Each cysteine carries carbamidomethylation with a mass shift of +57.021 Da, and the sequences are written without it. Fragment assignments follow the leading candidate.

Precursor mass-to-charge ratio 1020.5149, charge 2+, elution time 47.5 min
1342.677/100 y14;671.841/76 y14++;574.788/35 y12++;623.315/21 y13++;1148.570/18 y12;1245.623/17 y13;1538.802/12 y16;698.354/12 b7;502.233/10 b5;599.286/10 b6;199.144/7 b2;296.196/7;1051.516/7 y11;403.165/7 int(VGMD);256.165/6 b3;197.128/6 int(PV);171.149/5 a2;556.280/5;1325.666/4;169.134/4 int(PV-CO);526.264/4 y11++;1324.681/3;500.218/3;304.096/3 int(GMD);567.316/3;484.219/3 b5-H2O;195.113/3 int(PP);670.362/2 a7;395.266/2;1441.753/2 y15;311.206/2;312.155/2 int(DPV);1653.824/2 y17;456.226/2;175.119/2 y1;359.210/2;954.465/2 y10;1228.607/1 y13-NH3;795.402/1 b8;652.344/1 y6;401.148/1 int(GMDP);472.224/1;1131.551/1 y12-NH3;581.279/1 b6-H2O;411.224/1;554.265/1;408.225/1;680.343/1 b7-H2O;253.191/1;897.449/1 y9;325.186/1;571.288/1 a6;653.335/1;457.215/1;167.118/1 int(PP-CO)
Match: VVGMDPVPPPPGSASSFAATR (prob. 0.99)
Backbone bonds with an ion: 13 of 20
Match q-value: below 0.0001
Protein's organism: Frankia alni
Measured neutral mass: 2039.015 Da
Stretches of unproven order: S13-S15, S16-T20

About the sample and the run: Origin (species): Frankia alni ACN14a. The sample: strain: ACN14a. The peptides result from digestion with trypsin. MS/MS acquired on Q Exactive.